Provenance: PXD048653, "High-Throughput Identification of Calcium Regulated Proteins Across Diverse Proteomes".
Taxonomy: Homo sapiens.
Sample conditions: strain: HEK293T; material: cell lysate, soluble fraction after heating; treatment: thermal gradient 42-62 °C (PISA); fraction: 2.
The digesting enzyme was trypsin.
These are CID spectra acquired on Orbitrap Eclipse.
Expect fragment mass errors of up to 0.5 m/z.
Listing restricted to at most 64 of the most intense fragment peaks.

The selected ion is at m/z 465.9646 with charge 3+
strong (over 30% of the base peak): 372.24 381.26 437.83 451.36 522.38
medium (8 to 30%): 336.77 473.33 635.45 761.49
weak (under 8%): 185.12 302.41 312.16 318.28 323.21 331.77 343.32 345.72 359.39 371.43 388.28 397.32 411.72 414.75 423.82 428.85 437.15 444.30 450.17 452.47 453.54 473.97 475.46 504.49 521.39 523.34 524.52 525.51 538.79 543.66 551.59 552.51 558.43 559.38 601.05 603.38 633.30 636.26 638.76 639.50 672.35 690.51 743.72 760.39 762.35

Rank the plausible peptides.
[TMTpro]-AGAVSALAK[TMTpro]
Conf.: 99%
Other contenders: none

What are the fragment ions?
- y1, 451.36
- y2, 522.38
- y3, 635.45
- y3^2+, 318.28
- y5^2+, 397.32
- b4, 603.38
- b5, 690.51
- b6, 761.49
- b6^2+, 381.26
- b7^2+, 437.83
- b5-H2O^2+, 336.77
- b6-H2O^2+, 372.24
- b8^2+ or y7-H2O^2+, 473.33
- y1 13C, 452.47
- y2 13C, 523.34
- y3 13C, 636.26
- b6 13C, 762.35

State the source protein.
Coatomer subunit gamma-1 (COPG1, Q9Y678), residues 489 to 497.

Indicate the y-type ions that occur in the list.
y1, y2, y3 and y5.

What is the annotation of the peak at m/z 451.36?
The signal at m/z 451.36 corresponds to y1, namely the last residue (K), charge 1+.